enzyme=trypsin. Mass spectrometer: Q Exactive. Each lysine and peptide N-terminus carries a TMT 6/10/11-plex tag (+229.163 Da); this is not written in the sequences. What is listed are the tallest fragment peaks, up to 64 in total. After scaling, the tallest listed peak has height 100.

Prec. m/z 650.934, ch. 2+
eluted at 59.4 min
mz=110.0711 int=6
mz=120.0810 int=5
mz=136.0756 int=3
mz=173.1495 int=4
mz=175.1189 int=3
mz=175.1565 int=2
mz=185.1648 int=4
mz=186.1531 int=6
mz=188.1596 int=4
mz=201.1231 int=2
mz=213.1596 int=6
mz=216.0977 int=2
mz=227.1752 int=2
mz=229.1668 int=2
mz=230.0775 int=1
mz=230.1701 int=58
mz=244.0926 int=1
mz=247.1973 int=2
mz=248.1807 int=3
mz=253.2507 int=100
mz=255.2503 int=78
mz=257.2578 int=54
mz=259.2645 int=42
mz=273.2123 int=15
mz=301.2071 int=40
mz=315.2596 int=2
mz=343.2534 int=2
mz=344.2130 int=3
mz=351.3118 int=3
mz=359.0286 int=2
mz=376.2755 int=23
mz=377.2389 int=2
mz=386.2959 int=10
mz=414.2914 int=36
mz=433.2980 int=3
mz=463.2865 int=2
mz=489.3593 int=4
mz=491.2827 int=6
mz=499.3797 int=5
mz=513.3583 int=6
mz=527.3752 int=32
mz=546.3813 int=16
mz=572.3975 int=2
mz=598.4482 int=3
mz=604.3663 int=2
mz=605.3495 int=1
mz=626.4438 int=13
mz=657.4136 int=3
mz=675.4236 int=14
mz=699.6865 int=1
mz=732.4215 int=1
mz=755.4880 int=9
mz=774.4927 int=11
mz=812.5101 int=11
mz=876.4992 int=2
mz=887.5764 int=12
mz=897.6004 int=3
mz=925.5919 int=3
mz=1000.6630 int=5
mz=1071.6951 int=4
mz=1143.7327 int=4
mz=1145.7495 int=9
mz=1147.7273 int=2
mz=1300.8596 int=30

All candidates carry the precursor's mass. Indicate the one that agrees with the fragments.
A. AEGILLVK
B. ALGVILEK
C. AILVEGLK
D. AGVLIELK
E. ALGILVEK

C; AILVEGLK.

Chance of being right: 0.99
Fragment matches: 230.17 = whole tag, 301.21 = b1, 414.29 = b2, 527.38 = b3, 1300.86 = precursor, 376.28 = y1, 546.38 = y3, 273.21 = a1, 675.42 = y4, 626.44 = b4, 887.58 = y6, 812.51 = b6, 774.49 = y5, 386.30 = a2, 755.49 = b5, 499.38 = a3, 1000.66 = y7, 489.36 = y2, 657.41 = y4-18, 925.59 = b7, 598.45 = a4, 897.60 = a7